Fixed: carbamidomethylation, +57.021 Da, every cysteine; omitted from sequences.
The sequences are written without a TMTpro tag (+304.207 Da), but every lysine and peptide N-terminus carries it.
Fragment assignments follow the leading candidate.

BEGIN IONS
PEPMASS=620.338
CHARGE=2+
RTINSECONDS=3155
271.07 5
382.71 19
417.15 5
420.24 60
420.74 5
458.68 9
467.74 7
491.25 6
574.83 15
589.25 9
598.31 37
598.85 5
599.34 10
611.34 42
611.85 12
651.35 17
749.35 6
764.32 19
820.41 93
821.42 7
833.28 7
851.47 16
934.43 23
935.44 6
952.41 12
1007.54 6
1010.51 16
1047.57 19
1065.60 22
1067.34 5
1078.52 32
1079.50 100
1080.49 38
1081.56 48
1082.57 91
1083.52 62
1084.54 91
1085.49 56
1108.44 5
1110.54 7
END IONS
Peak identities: 271.07 y(2)-NH3 | 420.24 b(1) | 491.25 b(2) | 589.25 y(5) | 611.34 precursor-H2O++ | 651.35 b(3) | 749.35 y(6) | 764.32 b(4) | 820.41 y(7) | 821.42 y(7) iso1 | 833.28 b(5)-H2O | 851.47 b(5) | 934.43 b(6)-H2O | 935.44 b(6)-H2O iso1 | 952.41 b(6) | 1047.57 b(7)-H2O | 1065.60 b(7)
Best hit: DACLSTIR 99%
Theoretical neutral mass: 1238.6614 Da
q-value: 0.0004

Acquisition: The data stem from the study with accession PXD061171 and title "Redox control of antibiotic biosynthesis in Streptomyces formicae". Taxonomy: Streptomyces formicae. Experimental condition: material: whole-cell biomass; medium: SFM agar; time: 5 days growth. Peptides were produced with trypsin as the protease. The peptide ions were fragmented by CID; the mass spectrometer was Orbitrap Eclipse. Low-resolution MS/MS; allow 0.5 m/z on fragment masses.